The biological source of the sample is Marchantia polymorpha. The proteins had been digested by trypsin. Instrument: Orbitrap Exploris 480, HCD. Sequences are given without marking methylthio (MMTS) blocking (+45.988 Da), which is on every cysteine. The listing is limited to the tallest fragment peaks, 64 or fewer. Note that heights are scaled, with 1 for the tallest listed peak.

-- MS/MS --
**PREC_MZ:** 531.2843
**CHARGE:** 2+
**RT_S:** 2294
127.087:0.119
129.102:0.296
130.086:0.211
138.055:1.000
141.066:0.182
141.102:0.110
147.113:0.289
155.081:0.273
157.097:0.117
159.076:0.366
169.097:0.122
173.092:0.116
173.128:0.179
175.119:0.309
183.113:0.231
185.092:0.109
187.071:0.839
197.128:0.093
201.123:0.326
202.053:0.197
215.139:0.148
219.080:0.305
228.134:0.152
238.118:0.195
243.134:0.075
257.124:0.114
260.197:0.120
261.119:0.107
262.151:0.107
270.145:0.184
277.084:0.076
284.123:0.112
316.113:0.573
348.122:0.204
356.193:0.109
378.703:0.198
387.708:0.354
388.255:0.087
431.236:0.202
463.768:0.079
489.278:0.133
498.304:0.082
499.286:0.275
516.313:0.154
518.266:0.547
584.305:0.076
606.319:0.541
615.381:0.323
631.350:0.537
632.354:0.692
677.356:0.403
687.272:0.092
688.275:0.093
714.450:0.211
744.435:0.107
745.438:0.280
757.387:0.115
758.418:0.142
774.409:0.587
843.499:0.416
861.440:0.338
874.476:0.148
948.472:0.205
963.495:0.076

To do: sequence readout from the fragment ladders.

Precursor neutral mass is 1060.554 Da (m/z 531.2843, charge state 2+).

Beginning at water plus a proton (19.018), read the y ions from the C-terminus:
y1 147.113: +128.095 = K
y2 260.197: +113.084 = L/I
y3 388.255: +128.058 = Q
y4 516.313: +128.058 = Q
y5 615.381: +99.068 = V
y6 714.450: +99.069 = V
y7 843.499: +129.049 = E
From the last y ion to the whole peptide (MH+): 218.06 = a gap consistent with A + M(+15.99), or M + S

b series, N-terminal end first, starting from the mass of a proton (1.007):
b2 219.080: +218.073 = a gap consistent with A + M(+15.99), or M + S
b3 348.122: +129.042 = E

Partial sequence: [gap 218.073]EVVQQLK. Any L could be I.

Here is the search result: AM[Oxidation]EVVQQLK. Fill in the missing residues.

218.073 Da is AM[Oxidation], whose residues add up to 218.073.
Total: 1060.559 Da calculated, 1060.554 Da from the precursor.

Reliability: 99%
Matched peaks: y1-H2O 129.102, y1-NH3 130.086, y1 147.113, b2-CH4SO 155.081, b2 219.080, y2 260.197, b3-CH4SO 284.123, b3 348.122, y3 388.255, y4-H2O 498.304, y4-NH3 499.286, y4 516.313, y5 615.381, y6 714.450, y7 843.499